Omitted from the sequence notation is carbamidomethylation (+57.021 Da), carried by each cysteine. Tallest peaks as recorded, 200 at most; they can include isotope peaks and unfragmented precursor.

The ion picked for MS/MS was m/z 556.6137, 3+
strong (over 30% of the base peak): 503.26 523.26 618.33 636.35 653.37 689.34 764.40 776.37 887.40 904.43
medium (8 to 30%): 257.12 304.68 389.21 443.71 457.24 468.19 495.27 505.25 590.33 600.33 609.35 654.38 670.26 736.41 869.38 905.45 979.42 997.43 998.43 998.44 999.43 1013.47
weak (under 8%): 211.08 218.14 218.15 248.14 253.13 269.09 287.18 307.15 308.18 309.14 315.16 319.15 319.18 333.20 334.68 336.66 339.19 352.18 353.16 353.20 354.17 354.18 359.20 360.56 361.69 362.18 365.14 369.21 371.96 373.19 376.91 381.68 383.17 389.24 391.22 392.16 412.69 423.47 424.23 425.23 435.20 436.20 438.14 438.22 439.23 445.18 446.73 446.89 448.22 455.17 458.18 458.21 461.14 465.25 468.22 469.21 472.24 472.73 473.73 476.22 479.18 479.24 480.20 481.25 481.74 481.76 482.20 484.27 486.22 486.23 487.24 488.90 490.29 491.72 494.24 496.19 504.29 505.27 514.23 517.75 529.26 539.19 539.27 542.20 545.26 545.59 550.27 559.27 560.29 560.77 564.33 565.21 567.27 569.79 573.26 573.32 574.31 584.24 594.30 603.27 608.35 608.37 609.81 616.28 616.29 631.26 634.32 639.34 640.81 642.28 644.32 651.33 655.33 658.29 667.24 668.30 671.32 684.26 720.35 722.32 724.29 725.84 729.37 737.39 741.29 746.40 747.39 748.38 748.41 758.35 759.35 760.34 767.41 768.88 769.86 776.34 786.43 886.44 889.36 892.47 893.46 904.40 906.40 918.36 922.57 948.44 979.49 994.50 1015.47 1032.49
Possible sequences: {"IGHGGTLQQSWNGNAK": "confident, 99%"}
Mods: none | Molecular formula: C71H110N24O23 | Calculated monoisotopic mass: 1666.8176 Da | Intensity explained: 48% | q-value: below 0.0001 | Observed mass: 1666.819 Da
Peak labels: 218.15: y2+, 253.13: b6-H2O++, 315.16: y3-NH3+, 336.66: y6-NH3++, 389.21: y4+, 438.22: b9-NH3++, 443.71: y8-H2O++, 445.18: int SWNG, 446.73: b9++, 457.24: int LQQS, 481.25: b10-H2O++, 481.74: b10-H2O++ iso1, 486.23: y5-NH3+, 495.27: a6+, 503.26: y5+, 505.25: b6-H2O+, 523.26: b6+, 608.35: a7+, 618.33: b7-H2O+, 636.35: b7+, 689.34: y6+, 725.84: b14++, 736.41: a8+, 746.40: b8-H2O+, 758.35: y7-H2O+, 759.35: y7-NH3+, 764.40: b8+, 776.37: y7+, 887.40: y8-NH3+, 892.47: b9+, 904.43: y8+, 979.49: b10+, 1032.49: y9+

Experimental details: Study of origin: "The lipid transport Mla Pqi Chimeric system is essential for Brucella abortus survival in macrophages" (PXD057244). Source organism: Brucella abortus. Sample details: material: cell lysate; extract: Strep-tag affinity pull-down of MpcA (MagStrep XT beads). Proteins were digested with trypsin. Instrument used: timsTOF Pro.